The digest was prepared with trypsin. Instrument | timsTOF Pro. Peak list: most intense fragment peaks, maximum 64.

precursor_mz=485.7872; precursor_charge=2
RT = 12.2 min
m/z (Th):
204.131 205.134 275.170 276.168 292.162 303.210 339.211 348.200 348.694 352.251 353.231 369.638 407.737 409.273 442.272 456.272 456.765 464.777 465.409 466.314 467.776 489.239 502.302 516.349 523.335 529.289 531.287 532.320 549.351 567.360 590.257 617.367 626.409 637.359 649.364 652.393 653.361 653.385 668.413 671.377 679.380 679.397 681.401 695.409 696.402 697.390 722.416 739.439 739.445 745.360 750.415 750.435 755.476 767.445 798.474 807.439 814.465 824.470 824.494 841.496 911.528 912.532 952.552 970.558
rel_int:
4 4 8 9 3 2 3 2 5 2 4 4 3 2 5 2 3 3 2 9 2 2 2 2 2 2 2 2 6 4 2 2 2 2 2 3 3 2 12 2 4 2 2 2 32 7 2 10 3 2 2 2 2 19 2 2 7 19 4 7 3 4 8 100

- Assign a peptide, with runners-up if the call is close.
  RPVLTEAGK (99%)

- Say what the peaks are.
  {"204.131": "y2", "275.170": "y3", "814.465": "y8", "407.737": "y8(2+)", "353.231": "b3", "466.314": "b4", "567.360": "b5", "696.402": "b6", "767.445": "b7", "824.470": "b8", "549.351": "b5-H2O", "679.380": "b6-NH3", "750.415": "b7-NH3", "807.439": "b8-NH3", "668.413": "a6", "739.445": "a7"}

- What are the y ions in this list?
  y2, y3 and y8.

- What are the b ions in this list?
  b3, b4, b5, b6, b7 and b8.